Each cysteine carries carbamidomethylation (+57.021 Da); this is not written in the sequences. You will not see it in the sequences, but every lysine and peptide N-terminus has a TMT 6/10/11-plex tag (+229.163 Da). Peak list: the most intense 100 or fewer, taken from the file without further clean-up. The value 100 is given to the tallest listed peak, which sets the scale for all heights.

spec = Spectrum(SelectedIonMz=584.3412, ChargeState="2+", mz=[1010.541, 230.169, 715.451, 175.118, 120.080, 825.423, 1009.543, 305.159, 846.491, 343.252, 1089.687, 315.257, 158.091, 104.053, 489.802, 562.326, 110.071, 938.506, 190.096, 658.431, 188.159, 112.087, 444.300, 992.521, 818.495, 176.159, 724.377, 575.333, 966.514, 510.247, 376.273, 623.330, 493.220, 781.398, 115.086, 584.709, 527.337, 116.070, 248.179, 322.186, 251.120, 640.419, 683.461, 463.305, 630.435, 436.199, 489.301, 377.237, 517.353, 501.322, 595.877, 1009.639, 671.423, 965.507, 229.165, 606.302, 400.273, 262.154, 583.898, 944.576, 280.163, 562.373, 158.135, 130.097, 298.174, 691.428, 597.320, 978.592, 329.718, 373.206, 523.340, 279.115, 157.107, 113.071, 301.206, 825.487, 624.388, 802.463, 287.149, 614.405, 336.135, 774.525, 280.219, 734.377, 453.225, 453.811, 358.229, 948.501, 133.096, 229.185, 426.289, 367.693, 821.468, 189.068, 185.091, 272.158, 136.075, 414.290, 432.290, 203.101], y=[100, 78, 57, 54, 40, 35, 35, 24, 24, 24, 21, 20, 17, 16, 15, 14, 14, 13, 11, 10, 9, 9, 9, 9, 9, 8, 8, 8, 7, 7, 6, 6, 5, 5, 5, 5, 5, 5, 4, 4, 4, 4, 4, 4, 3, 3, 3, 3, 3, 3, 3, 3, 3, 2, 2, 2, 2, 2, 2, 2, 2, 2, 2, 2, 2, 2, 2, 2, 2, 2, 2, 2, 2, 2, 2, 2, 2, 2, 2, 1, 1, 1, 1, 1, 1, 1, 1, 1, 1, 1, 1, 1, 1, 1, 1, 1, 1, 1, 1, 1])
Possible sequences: {"ITTIGMFR": "99%"}
Modifications: only the fixed ones
Monoisotopic mass: 1166.6685 Da
Mass error: -0.5 ppm
Intensity explained: 57%
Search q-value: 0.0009
Taxon: Nematostella vectensis
Observed mass: 1166.668 Da
Fragment ions:
175.118	y1 +R
322.186	y2 +F
453.225	y3 +M
510.247	y4 +G
623.330	y5 +I
724.377	y6 +T
825.423	y7 +T
343.252	b1 +I
444.300	b2 +T
658.431	b4 +TI
715.451	b5 +G
846.491	b6 +M
157.107	y1-H2O
158.091	y1-NH3
305.159	y2-NH3
436.199	y3-NH3
493.220	y4-NH3
606.302	y5-NH3
426.289	b2-H2O
527.337	b3-H2O
640.419	b4-H2O
315.257	a1
517.353	a3
630.435	a4
818.495	a6
575.333	prec-H2O^2
185.091	int(TT-H2O)
189.068	int(GM)
203.101	int(TT)
251.120	int(MF-CO)
272.158	int(TIG)
279.115	int(MF)
336.135	int(GMF)
373.206	int(TTIG)
104.053	Imm-M
112.087	Imm-R-NH3
120.080	Imm-F
230.169	cleaved tag

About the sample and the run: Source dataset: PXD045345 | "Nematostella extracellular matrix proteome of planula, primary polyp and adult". The analysed material came from Nematostella vectensis. Sample conditions: material: decellularized mesoglea (extracellular matrix). Digestion was done with trypsin. The instrument in this experiment was Q Exactive.